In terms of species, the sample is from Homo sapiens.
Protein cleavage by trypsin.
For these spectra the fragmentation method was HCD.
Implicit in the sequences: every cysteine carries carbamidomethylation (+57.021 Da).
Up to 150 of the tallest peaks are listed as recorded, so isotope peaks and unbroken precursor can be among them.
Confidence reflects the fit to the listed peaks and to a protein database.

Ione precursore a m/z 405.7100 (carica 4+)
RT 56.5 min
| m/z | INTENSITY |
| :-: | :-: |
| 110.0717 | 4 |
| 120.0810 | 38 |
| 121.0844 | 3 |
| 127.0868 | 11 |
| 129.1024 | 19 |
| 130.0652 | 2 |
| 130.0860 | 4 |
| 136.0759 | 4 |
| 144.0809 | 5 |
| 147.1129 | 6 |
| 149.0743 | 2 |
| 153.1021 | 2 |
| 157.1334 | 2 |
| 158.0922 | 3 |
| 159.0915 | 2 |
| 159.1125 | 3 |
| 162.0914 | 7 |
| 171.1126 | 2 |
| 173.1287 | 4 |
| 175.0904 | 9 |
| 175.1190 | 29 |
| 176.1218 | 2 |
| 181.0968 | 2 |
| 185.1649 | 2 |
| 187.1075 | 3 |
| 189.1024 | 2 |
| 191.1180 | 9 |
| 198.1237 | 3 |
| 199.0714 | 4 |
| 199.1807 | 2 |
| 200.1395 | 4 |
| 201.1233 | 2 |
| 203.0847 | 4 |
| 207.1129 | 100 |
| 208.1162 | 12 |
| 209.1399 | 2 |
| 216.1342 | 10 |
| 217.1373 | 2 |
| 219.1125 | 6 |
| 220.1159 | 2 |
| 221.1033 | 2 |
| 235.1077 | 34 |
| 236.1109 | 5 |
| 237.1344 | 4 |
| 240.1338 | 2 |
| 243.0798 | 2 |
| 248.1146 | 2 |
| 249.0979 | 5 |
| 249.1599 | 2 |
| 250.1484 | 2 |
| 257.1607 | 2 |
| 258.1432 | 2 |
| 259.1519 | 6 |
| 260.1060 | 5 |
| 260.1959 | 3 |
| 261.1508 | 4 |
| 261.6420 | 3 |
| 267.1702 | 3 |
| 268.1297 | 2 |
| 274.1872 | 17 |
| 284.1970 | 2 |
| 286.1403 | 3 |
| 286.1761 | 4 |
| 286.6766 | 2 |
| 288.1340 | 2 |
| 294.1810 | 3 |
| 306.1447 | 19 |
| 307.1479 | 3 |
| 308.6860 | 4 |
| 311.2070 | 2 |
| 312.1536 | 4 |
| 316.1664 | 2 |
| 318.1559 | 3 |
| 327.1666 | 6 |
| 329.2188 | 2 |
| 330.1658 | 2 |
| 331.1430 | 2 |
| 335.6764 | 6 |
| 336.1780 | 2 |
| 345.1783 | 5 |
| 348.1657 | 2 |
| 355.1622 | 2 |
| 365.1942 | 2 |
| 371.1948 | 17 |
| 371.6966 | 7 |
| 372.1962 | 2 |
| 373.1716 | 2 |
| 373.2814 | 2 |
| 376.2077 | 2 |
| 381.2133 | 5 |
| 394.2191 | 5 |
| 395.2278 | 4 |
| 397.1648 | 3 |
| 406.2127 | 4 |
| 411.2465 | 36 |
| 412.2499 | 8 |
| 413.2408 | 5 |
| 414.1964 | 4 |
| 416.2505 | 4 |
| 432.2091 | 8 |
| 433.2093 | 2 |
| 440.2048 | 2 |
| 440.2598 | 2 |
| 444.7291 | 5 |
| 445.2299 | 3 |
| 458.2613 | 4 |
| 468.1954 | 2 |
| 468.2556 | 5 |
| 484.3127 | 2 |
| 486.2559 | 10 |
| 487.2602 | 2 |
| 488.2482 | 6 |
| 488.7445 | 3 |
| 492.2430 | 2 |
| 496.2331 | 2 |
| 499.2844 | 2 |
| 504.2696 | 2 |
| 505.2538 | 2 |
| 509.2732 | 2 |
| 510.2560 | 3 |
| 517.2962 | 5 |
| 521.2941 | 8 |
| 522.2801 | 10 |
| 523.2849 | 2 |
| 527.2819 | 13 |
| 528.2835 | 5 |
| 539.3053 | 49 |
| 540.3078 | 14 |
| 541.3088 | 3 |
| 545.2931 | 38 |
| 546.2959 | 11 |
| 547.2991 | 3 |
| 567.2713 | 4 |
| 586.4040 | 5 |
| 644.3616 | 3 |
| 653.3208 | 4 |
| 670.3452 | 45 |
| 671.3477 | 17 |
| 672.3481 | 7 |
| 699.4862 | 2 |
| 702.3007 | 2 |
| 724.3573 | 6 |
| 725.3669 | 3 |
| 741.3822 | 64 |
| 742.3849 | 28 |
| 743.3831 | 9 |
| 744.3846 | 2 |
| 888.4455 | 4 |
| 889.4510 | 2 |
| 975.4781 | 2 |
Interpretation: SKESLVSFAMQHVR with an M+1 precursor (90%)
Modifications: none; Monoisotopic mass: 1617.8297 Da; Explained intensity: 79%; Protein match: DnaJ homolog subfamily C member 10 (DNAJC10, Q8IXB1); Protein positions: 221-234; Order not fixed by the main ion series: S1-K2
Annotation: 110.0717 -> H immonium; 120.0810 -> F immonium; 121.0844 -> F immonium M+1; 158.0922 -> y1-NH3; 159.1125 -> internal-VS-CO; 173.1287 -> internal-SL-CO; 175.0904 -> internal-AM-CO; 175.1190 -> y1; 176.1218 -> y1 M+1; 187.1075 -> internal-VS; 191.1180 -> internal-FA-CO; 198.1237 -> b2-H2O; 201.1233 -> internal-SL; 203.0847 -> internal-AM; 207.1129 -> internal-SF-CO; 208.1162 -> internal-SF-CO M+1; 209.1399 -> internal-HV-CO; 216.1342 -> b2; 217.1373 -> b2 M+1; 219.1125 -> internal-FA; 220.1159 -> internal-FA M+1; 235.1077 -> internal-SF; 236.1109 -> internal-SF M+1; 237.1344 -> internal-HV; 240.1338 -> internal-KE-H2O; 257.1607 -> y2-NH3; 258.1432 -> internal-KE; 260.1060 -> internal-MQ; 261.6420 -> y4-NH3++; 274.1872 -> y2; 288.1340 -> internal-SFA-H2O; 306.1447 -> internal-SFA; 307.1479 -> internal-SFA M+1; 312.1536 -> internal-ESL-H2O; 327.1666 -> b3-H2O; 330.1658 -> internal-ESL; 331.1430 -> internal-AMQ; 335.6764 -> y5++; 336.1780 -> y5++ M+1; 345.1783 -> b3; 365.1942 -> internal-QHV; 371.1948 -> y6++; 371.6966 -> y6++ M+1; 372.1962 -> y6++ M+2; 394.2191 -> y3-NH3; 397.1648 -> internal-MQH; 411.2465 -> y3; 412.2499 -> y3 M+1; 414.1964 -> b4-H2O; 432.2091 -> b4; 433.2093 -> b4 M+1; 444.7291 -> y7++; 445.2299 -> y7++ M+1; 458.2613 -> internal-KESL; 488.2482 -> y8++; 496.2331 -> internal-MQHV; 517.2962 -> a5; 521.2941 -> y4-H2O; 522.2801 -> y4-NH3; 523.2849 -> y4-NH3 M+1; 527.2819 -> b5-H2O; 528.2835 -> b5-H2O M+1; 539.3053 -> y4; 540.3078 -> y4 M+1; 541.3088 -> y4 M+2; 545.2931 -> b5; 546.2959 -> b5 M+1; 547.2991 -> b5 M+2; 644.3616 -> b6; 653.3208 -> y5-NH3; 670.3452 -> y5; 671.3477 -> y5 M+1; 672.3481 -> y5 M+2; 724.3573 -> y6-NH3; 725.3669 -> y6-NH3 M+1; 741.3822 -> y6; 742.3849 -> y6 M+1; 743.3831 -> y6 M+2; 744.3846 -> y6 M+3; 888.4455 -> y7; 889.4510 -> y7 M+1; 975.4781 -> y8